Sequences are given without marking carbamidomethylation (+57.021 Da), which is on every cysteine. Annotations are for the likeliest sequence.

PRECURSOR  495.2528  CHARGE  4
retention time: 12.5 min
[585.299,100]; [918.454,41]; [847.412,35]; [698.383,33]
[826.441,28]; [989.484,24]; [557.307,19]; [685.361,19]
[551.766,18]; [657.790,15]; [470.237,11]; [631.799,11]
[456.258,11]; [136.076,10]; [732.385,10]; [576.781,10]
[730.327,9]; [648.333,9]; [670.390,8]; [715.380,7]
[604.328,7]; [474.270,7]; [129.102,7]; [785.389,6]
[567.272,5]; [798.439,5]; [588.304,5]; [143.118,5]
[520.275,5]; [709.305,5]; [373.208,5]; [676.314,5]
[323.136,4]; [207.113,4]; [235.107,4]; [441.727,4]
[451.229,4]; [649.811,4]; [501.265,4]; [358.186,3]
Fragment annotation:
604.328,y5+
732.385,y6+
847.412,y7+
918.454,y8+
989.484,y9+
576.781,y10++
456.258,b4+
585.299,b5+
698.383,b6+
826.441,b7+
129.102,y1-H2O+
358.186,y6-NH3++
631.799,y11-H2O++
557.307,a5+
670.390,a6+
207.113,int. YA-CO
235.107,int. YA
136.076,imm. Y
Peptide: LRDAELQYAADQEEAKK (99%)
Modifications: none | Chemical formula: C84H136N24O31 | Monoisotopic mass: 1976.9803 Da | Precursor mass error: +0.9 ppm | Share of listed intensity explained: 69% | Bonds covered: 9 of 16 | Protein match: quinolinate synthase (PPAR00522_LOCUS19272, A0A7S0VII0) | Residues whose order the peaks leave open: L1-A4, E13-K17

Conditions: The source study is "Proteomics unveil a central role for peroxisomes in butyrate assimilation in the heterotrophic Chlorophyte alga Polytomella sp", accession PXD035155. Sampled organism(s): Polytomella sp. SAG 198.80. Sample conditions: strain: SAG 198.80; material: cells; medium: HBP medium with butyrate (1 gC/L); time: exponential growth phase. The proteins underwent trypsin digestion. Measurements were performed with Q Exactive HF as the instrument.